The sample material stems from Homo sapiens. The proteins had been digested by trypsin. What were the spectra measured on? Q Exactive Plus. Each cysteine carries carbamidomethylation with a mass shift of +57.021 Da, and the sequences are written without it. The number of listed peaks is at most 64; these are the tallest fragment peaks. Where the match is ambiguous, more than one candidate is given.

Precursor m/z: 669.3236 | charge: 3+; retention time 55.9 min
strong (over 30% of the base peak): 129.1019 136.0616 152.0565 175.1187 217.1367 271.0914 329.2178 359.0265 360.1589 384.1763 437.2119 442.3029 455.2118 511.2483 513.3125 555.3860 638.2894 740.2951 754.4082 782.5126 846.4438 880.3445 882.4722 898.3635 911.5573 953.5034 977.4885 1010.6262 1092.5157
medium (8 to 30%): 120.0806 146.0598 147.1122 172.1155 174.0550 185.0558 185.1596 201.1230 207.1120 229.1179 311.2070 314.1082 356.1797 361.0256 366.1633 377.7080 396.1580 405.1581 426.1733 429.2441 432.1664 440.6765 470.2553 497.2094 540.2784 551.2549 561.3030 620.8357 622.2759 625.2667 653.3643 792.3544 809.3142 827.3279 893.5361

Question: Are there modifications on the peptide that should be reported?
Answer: Yes. Modification(s): phosphorylation on S17.

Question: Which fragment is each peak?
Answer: b9 (898.3635), y5-H3PO4 (555.3860), y3-H3PO4 (329.2178), y4-H3PO4 (442.3029), y8-H3PO4 (911.5573), b9-H2O (880.3445), y7-H3PO4 (782.5126), y9-H3PO4 (1010.6262), b7 (740.2951), y1-H2O (129.1019), b6 (625.2667), y4 (540.2784), b4 (426.1733), y5 (653.3643), b8-H2O 2+ (405.1581), b8-H2O (809.3142), b2-NH3 (185.0558), b5 (497.2094), b8 (827.3279), b9-H2O 2+ (440.6765), y2 (314.1082), y1 (147.1122)

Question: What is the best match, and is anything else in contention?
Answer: SNHSAQDSAVENLLLLS[Phospho]K, confident, 99%

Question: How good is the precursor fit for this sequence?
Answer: Since the calculated m/z is 669.3245, the error works out to -1.4 ppm.

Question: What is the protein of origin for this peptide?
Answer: DNA-binding protein Ikaros (IKZF1, Q13422), residues 361 to 378.

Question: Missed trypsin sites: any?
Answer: Count: 0.